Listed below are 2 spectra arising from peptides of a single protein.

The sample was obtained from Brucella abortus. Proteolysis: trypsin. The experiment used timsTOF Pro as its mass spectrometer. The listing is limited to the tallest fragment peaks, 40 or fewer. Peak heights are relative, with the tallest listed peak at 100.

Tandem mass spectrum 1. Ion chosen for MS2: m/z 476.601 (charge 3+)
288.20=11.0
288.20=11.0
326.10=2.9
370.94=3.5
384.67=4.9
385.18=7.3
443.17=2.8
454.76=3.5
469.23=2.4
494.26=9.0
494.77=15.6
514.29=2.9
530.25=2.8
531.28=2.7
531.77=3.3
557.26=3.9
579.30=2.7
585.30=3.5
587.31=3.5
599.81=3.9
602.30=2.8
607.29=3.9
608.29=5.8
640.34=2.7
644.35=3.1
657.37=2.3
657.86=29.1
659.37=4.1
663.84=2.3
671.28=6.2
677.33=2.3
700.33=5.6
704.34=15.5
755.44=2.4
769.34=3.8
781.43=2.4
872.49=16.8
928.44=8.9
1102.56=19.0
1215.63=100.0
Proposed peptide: LVLDDGREIEIR, 99%
Fragment annotation: {"288.20": "y2", "494.26": "y8++", "599.81": "y10-NH3++", "657.86": "y11++", "659.37": "y5", "872.49": "y7", "1102.56": "y9", "1215.63": "y10"}

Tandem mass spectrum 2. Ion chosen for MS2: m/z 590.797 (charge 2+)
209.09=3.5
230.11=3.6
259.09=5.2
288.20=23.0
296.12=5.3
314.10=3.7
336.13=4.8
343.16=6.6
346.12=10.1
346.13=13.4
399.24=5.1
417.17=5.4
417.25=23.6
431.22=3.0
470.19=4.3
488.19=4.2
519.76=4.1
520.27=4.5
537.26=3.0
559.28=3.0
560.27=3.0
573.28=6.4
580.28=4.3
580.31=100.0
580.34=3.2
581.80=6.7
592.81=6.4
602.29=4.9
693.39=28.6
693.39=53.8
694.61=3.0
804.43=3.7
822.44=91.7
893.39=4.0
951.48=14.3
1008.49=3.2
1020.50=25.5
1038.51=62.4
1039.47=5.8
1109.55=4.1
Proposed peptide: AASEELYEIR, 99%
Fragment annotation: {"288.20": "y2", "399.24": "y3-H2O", "417.25": "y3", "470.19": "b5-H2O", "519.76": "y8++", "580.31": "y4", "693.39": "y5", "804.43": "y6-H2O", "822.44": "y6", "893.39": "b8", "951.48": "y7", "1020.50": "y8-H2O", "1038.51": "y8", "1109.55": "y9"}

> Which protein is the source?
Urease accessory protein UreE (ureE, P0C144).

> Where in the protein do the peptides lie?
LVLDDGREIEIR (60-71), AASEELYEIR (72-81).

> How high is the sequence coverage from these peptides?
Of the 171 residues in the protein, the peptides cover 22, or 13%.